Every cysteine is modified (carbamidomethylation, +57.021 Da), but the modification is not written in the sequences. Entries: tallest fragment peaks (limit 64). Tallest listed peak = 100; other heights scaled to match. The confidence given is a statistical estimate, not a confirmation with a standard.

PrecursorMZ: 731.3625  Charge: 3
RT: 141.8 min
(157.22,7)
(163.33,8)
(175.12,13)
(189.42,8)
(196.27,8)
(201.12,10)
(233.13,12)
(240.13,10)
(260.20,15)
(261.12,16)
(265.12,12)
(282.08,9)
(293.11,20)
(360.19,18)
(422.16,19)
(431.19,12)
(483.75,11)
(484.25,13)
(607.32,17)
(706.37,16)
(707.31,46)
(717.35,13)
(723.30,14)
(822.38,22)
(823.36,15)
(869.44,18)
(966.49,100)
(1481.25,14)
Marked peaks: y2 +IK (260.20), y5 +TMD (607.32), y6 +V (706.37), y7 +Y (869.44), y8 +P (966.49), y8(2+) (483.75), b2 +YE (293.11), b3 +E (422.16), b6 +VMA (723.30), b7 +V (822.38), a2 (265.12), internal VT (201.12), internal PY-CO (233.13), internal PY (261.12), internal PYV (360.19), internal PYVTMD (707.31), y8(2+) iso1 (484.25)
Rank 1: YEEVMAVLGSFPYVTMDIK (high)
Modifications: none
Mass error: +3.4 ppm
Backbone bonds with an ion: 9 of 18
Precursor neutral mass: 2191.066 Da
Order not fixed by the main ion series: Y1-E2, V4-A6, L8-F11, T15-D17, I18-K19

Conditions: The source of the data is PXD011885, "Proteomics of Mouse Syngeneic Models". The specimen is from Mus musculus. Conditions of this sample: strain: 4T1; tumor type: breast cancer; extract: membrane-enriched fraction. Digestion enzyme: trypsin. Fragmentation by HCD; spectra measured on Q Exactive.